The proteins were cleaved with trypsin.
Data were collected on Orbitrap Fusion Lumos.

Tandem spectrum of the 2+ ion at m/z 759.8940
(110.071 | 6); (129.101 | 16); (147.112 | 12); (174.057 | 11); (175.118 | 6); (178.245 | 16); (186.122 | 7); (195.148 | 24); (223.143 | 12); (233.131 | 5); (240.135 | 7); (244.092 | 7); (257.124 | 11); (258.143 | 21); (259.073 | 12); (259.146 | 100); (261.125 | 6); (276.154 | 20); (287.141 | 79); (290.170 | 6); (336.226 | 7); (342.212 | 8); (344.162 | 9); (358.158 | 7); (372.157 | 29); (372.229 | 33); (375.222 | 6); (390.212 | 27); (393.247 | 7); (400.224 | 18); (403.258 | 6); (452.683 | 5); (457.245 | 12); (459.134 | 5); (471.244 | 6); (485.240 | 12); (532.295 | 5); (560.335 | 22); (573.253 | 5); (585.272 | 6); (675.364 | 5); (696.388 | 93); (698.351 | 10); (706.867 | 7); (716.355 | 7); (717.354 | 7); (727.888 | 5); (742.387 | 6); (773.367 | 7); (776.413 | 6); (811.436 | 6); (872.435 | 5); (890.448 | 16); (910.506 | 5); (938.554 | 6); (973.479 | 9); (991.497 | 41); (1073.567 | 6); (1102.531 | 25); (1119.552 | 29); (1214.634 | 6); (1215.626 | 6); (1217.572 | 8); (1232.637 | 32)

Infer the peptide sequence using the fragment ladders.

The neutral mass is 1517.773 Da for the 2+ precursor at m/z 759.8940.

For the y series, read from the C-terminus and start from water plus a proton (19.018):
y1 147.112: +128.094 = K
y2 276.154: +129.042 = E
y3 375.222: +99.068 = V
y5 560.335: +185.113 = a gap, perhaps G + K
y6 675.364: +115.029 = D
y7 776.413: +101.049 = T
y8 890.448: +114.035 = N
y9 991.497: +101.049 = T
y10 1119.552: +128.055 = Q
y11 1232.637: +113.085 = L/I
What is left from the last y ion to MH+: 286.14 = residues not identified by this step

Reading from the N-terminal end, the b series starts at a proton (1.007):
b1 174.057: +173.050 = M(+15.99) with the terminal +26.02
b2 287.141: +113.084 = L/I
b3 400.224: +113.083 = L/I

Putting the steps together: (+26.02)-M(+15.99)LLQTNTD<185.113>VEK. This is not a full sequence. I and L are not distinguished.

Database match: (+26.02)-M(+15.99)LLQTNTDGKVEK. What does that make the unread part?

GK weighs 185.116, for the gap of 185.113.
The peptide's calculated mass is 1517.776 Da.

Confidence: probable
Fragment assignments: 129.10 [y1-H2O]; 147.11 [y1]; 174.06 [b1]; 186.12 [GK internal]; 223.14 [b2-CH4SO]; 258.14 [y2-H2O]; 259.15 [a2]; 276.15 [y2]; 287.14 [b2]; 336.23 [b3-CH4SO]; 372.23 [a3]; 375.22 [y3]; 400.22 [b3]; 560.34 [y5]; 675.36 [y6]; 727.89 [precursor-CH4SO++]; 776.41 [y7]; 872.44 [y8-H2O]; 890.45 [y8]; 973.48 [y9-H2O]; 991.50 [y9]; 1102.53 [y10-NH3]; 1119.55 [y10]; 1214.63 [y11-H2O]; 1215.63 [y11-NH3]; 1232.64 [y11]